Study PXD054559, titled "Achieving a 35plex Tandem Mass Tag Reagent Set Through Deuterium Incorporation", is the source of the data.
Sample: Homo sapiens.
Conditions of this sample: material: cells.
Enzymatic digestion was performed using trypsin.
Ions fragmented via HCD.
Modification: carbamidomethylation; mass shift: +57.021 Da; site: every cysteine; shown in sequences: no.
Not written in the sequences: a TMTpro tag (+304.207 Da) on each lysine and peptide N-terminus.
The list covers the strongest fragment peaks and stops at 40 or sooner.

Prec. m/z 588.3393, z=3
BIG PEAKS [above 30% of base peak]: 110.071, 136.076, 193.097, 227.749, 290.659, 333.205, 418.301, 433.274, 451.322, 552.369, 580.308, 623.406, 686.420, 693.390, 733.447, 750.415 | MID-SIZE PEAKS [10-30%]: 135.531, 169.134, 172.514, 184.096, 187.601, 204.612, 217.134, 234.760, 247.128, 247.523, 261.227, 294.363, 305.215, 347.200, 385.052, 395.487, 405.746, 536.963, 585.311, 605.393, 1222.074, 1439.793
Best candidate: QM(ox)IGYNLATK, probability 99%
Molecular formula: C66[13C]14H133N15[15N]4O22S
Monoisotopic mass: 1761.9944 Da
Error: +0.9 ppm
Bonds covered: 7 of 9
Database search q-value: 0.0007
Protein match: Succinate--CoA ligase [GDP-forming] subunit beta, mitochondrial (SUCLG2, Q96I99)
Location: 119-128
Protein's organism: Homo sapiens
Peaks accounted for: 136.076 [immonium Y] | 305.215 [cleaved tag] | 433.274 [b1] | 451.322 [y1] | 552.369 [y2] | 580.308 [b2] | 605.393 [y3-H2O] | 623.406 [y3] | 686.420 [b4-CH4SO] | 693.390 [b3] | 750.415 [b4]